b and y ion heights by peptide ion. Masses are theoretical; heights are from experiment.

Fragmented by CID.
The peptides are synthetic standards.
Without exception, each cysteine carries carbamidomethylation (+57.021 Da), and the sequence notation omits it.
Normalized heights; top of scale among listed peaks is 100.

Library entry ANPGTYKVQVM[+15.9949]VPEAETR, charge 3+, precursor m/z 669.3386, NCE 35
910.964; 100% <y16^2>
702.342; 40% <y6>
652.837; 17% <b12^2>
783.403; 17% <y13^2>
862.438; 15% <y15^2>
588.290; 15% <y10^2>
603.303; 15% <b11^2>
637.824; 15% <y11^2>
833.927; 12% <y14^2>
604.273; 10% <b6>
605.289; 9% <y5>
351.674; 9% <y6^2>
801.403; 8% <b15^2>
801.410; 8% <y7>
948.445; 6% <y8>
476.246; 6% <y4>
865.925; 5% <b16^2>
524.261; 5% <y9^2>
959.495; 5% <b9>
474.726; 3% <y8^2>
831.436; 3% <b8>
916.448; 3% <b17^2>
765.885; 3% <b14^2>
276.167; 3% <y2>
701.363; 3% <b13^2>
441.209; 3% <b5>
529.785; 3% <b10^2>
1304.667; 3% <b12>
732.367; 3% <b7>
480.251; 2% <b9^2>
401.209; 2% <y7^2>
1058.563; 2% <b10>
416.222; 1% <b8^2>
1047.514; 1% <y9>
405.209; 1% <y3>
340.162; 1% <b4>
283.140; 1% <b3>
967.986; 1% <y17^2>
1205.598; 1% <b11>
303.148; 1% <y5^2>
203.108; 1% <y3^2>
1175.573; 1% <y10>
1402.736; 1% <y12>
1274.641; 1% <y11>

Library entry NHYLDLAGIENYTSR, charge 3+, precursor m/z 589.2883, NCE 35
499.259; 100% <b9^2>
769.348; 88% <y6>
563.780; 65% <b10^2>
884.426; 58% <b8>
702.333; 48% <b12^2>
640.305; 42% <y5>
752.857; 42% <b13^2>
363.199; 30% <y3>
827.405; 27% <b7>
442.717; 26% <b8^2>
414.206; 24% <b7^2>
526.262; 17% <y4>
470.230; 17% <y8^2>
620.801; 17% <b11^2>
262.151; 13% <y2>
441.719; 12% <y7^2>
756.367; 12% <b6>
939.453; 11% <y8>
997.510; 11% <b9>
505.749; 10% <y9^2>
385.177; 10% <y6^2>
796.373; 7% <b14^2>
882.432; 4% <y7>
643.283; 4% <b5>
378.687; 3% <b6^2>
320.656; 3% <y5^2>
528.257; 2% <b4>
415.172; 2% <b3>
562.291; 2% <y10^2>
1126.553; 2% <b10>
1010.490; 1% <y9>
175.119; 1% <y1>
252.109; 1% <b2>
263.635; 1% <y4^2>
322.145; 1% <b5^2>
1240.596; 1% <b11>
676.346; 1% <y12^2>
182.103; 1% <y3^2>
1123.574; 1% <y10>

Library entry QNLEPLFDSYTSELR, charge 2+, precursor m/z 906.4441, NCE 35
1327.653; 100% <y11>
970.448; 25% <y8>
1117.516; 19% <y9>
664.330; 16% <y11^2>
855.421; 15% <y7>
485.235; 15% <b4>
1456.695; 10% <y12>
605.325; 7% <y5>
1569.780; 5% <y13>
842.415; 5% <y14^2>
842.441; 5% <b7>
768.389; 5% <y6>
356.193; 4% <b3>
504.278; 4% <y4>
728.851; 3% <y12^2>
1230.600; 2% <y10>
695.372; 2% <b6>
288.203; 2% <y2>
957.468; 2% <b8>
785.393; 2% <y13^2>
417.246; 2% <y3>
1207.563; 1% <b10>
1308.611; 1% <b11>
1524.685; 1% <b13>
1637.769; 1% <b14>
1044.500; 1% <b9>
559.262; 1% <y9^2>
615.804; 1% <y10^2>
1395.643; 1% <b12>
1683.822; 1% <y14>
582.288; 1% <b5>
428.214; 1% <y7^2>

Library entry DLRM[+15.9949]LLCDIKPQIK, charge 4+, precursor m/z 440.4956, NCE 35
501.276; 100% <y8^2>
510.955; 47% <y12^3>
557.818; 26% <y9^2>
363.747; 21% <y6^2>
385.219; 19% <b3>
379.715; 17% <b6^2>
421.261; 14% <y7^2>
645.339; 12% <b5>
323.173; 7% <b5^2>
614.360; 7% <y10^2>
517.244; 7% <b8^2>
334.520; 7% <y8^3>
485.308; 7% <y4>
758.423; 4% <b6>
532.255; 3% <b4>
229.118; 3% <b2>
459.730; 3% <b7^2>
548.649; 3% <y13^3>
266.631; 2% <b4^2>
500.595; 2% <b12^3>
372.214; 2% <y9^3>
458.921; 2% <y11^3>
409.909; 2% <y10^3>
538.290; 1% <b13^3>
388.255; 1% <y3>
726.487; 1% <y6>
613.403; 1% <y5>
243.158; 1% <y4^2>
307.205; 1% <y5^2>
687.878; 1% <y11^2>
193.113; 1% <b3^2>
147.113; 1% <y1>
750.389; 1% <b12^2>
260.197; 1% <y2>
281.176; 1% <y7^3>
918.454; 1% <b7>
205.139; 1% <y5^3>
841.514; 1% <y7>
1146.565; 1% <b9>
194.631; 1% <y3^2>
1033.480; 1% <b8>
822.470; 1% <y13^2>
686.360; 1% <b11^2>

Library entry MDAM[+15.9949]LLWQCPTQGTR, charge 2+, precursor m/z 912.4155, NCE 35
1133.516; 100% <y9>
819.378; 77% <y7>
947.436; 58% <y8>
659.347; 58% <y6>
691.315; 39% <b6>
1005.453; 37% <b8>
877.395; 33% <b7>
1165.484; 32% <b9>
1246.600; 23% <y10>
1491.643; 14% <b12>
789.382; 13% <y13^2>
1359.684; 8% <y11>
578.231; 8% <b5>
333.188; 7% <y3>
1649.712; 6% <b14>
753.863; 5% <y12^2>
465.147; 4% <b4>
461.247; 4% <y4>
1363.584; 3% <b11>
562.294; 2% <y5>
1262.537; 2% <b10>
1548.664; 2% <b13>
318.112; 1% <b3>
276.167; 1% <y2>
846.895; 1% <y14^2>
680.346; 1% <y11^2>
623.803; 1% <y10^2>
567.261; 1% <y9^2>
1506.719; 1% <y12>
474.222; 1% <y8^2>
1577.756; 1% <y13>
410.193; 1% <y7^2>